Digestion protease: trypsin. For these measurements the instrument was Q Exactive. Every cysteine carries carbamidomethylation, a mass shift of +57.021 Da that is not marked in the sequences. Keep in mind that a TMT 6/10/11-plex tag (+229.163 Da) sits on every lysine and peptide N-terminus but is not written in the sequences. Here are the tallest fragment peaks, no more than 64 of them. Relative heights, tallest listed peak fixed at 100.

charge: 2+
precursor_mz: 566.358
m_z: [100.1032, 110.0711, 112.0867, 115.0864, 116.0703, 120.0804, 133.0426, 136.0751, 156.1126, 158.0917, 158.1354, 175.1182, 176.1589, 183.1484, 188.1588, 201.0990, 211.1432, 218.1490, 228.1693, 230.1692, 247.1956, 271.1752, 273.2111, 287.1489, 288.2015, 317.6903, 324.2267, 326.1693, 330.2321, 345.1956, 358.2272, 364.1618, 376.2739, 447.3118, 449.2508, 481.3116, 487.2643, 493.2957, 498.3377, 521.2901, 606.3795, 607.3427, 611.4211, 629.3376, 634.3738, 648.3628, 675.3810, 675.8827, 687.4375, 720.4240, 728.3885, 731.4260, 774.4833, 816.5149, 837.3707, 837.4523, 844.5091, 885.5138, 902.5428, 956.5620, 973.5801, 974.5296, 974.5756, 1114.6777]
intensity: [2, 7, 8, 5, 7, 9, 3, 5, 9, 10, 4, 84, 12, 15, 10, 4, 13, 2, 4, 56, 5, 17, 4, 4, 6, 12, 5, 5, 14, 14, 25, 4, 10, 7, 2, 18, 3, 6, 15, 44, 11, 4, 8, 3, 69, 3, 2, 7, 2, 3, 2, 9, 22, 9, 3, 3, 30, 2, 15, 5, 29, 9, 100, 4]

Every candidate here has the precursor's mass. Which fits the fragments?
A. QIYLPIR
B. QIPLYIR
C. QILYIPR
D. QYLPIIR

Selected: D, QYLPIIR. Matched b and y ion counts: 7 for A, 5 for B, 3 for C and 10 for D.

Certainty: confident
Explained peaks: 175.1182 = y1, 288.2015 = y2, 498.3377 = y4, 611.4211 = y5, 774.4833 = y6, 358.2272 = b1, 521.2901 = b2, 634.3738 = b3, 731.4260 = b4, 844.5091 = b5, 158.0917 = y1-NH3, 271.1752 = y2-NH3, 481.3116 = y4-NH3, 330.2321 = a1, 493.2957 = a2, 606.3795 = a3, 816.5149 = a5, 183.1484 = int(LP-CO), 211.1432 = int(LP), 324.2267 = int(LPI), 112.0867 = immonium R-NH3, 136.0751 = immonium Y, 230.1692 = whole tag